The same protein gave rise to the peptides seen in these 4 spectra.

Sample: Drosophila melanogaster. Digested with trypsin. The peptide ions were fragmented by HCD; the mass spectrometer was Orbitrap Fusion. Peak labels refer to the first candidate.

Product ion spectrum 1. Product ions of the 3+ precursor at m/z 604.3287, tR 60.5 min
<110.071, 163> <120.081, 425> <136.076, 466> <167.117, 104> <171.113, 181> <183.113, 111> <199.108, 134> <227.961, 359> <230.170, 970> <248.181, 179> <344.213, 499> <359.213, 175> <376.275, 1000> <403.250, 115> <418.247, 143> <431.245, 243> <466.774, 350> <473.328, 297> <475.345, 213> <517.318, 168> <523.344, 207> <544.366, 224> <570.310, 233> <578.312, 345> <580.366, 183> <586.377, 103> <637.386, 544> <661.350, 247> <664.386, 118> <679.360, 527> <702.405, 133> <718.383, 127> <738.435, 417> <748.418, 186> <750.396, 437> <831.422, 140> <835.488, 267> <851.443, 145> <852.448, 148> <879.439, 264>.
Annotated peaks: y1 at 376.275, cleaved tag at 230.170, y4 at 637.386, b4 at 679.360, b1 at 344.213, b5 at 750.396, F immonium at 120.081, y5 at 738.435, y7²⁺ at 466.774, b3 at 578.312, y6 at 835.488, b6 at 879.439, b4-H2O at 661.350, b2 at 431.245, y2 at 523.344, y3 at 580.366, int. PT-CO at 171.113, a6 13C at 852.448, a6 at 851.443, y6²⁺ at 418.247, int. PT at 199.108, a2 at 403.250
First choice: [+229.1629]-NSFTAEPPTGGFK[+229.1629] (prob. 0.99)

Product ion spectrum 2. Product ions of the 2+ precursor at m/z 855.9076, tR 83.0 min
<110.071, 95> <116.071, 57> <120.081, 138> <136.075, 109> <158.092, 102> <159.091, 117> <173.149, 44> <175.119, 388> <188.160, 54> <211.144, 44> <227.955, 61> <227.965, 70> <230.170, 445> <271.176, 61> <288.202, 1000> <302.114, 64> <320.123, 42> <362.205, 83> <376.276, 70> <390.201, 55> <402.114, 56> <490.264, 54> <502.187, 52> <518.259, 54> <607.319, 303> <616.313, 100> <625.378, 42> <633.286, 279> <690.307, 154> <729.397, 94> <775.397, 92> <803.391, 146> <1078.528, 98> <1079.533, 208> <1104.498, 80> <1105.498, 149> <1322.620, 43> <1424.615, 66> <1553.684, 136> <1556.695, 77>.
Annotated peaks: y2 at 288.202, cleaved tag at 230.170, y1 at 175.119, y5 at 607.319, b4 at 633.286, b5 at 690.307, b6 at 803.391, F immonium at 120.081, W immonium at 159.091, y1-NH3 at 158.092, y9 at 1078.528, a6 at 775.397, a1 at 362.205, b8 at 1104.498, int. WD at 302.114, y2-NH3 at 271.176, b1 at 390.201, a3 at 490.264, b3 at 518.259, int. DFG at 320.123
First choice: [+229.1629]-C[+57.0215]GADGIWDFGDLR (prob. 0.99)

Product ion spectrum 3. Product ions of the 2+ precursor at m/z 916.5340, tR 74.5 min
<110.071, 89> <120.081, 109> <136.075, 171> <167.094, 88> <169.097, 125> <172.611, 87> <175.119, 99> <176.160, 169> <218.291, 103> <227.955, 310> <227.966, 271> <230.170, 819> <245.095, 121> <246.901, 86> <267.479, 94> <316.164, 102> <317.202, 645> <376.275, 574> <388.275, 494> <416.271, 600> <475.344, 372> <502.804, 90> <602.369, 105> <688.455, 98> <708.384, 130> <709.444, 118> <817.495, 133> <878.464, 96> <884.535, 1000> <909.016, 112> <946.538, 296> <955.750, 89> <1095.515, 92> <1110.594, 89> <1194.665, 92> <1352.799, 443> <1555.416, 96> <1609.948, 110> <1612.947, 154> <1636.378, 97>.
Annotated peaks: precursor-CH4SO²⁺ at 884.535, cleaved tag at 230.170, b1 at 317.202, b2 at 416.271, y1 at 376.275, a2 at 388.275, y10-CH4SO at 1352.799, y2 at 475.344, y6 at 946.538, y5 at 817.495, b5-CH4SO at 709.444, y4 at 688.455
First choice: [+229.1629]-SVPM[+15.9949]LLEENVVK[+229.1629] (prob. 0.99)

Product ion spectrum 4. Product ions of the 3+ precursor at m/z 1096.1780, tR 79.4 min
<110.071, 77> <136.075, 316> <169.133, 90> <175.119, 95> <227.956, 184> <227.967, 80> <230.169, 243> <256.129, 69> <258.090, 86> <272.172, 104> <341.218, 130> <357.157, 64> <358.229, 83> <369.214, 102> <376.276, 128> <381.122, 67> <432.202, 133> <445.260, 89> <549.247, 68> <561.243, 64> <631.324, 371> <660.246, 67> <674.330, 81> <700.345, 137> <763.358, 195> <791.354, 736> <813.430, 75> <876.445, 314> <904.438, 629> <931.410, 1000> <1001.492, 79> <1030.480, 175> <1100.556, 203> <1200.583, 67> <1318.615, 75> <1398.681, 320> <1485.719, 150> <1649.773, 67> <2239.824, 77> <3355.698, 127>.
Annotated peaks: y7 at 931.410, b5 at 791.354, b6 at 904.438, b4 at 631.324, y12 at 1398.681, Y immonium at 136.075, a6 at 876.445, cleaved tag at 230.169, b8 at 1100.556, a5 at 763.358, y8 at 1030.480, y13 at 1485.719, y3 at 432.202, y2 at 272.172, int. PTGL at 369.214, y1 at 175.119, b2 at 445.260, int. PC[+57.0215] at 258.090, y5 at 674.330, b7 at 1001.492, int. PTG at 256.129, y10 at 1200.583, int. PC[+57.0215]LEC[+57.0215] at 660.246, int. C[+57.0215]GY at 381.122, int. PVC[+57.0215] at 357.157, y4 at 561.243
First choice: [+229.1629]-SQADC[+57.0215]IPVC[+57.0215]GYGTYSPTGLVPC[+57.0215]LEC[+57.0215]PR (prob. 0.99)

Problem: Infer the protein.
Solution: Uninflatable, isoform C (uif, E1JHA6).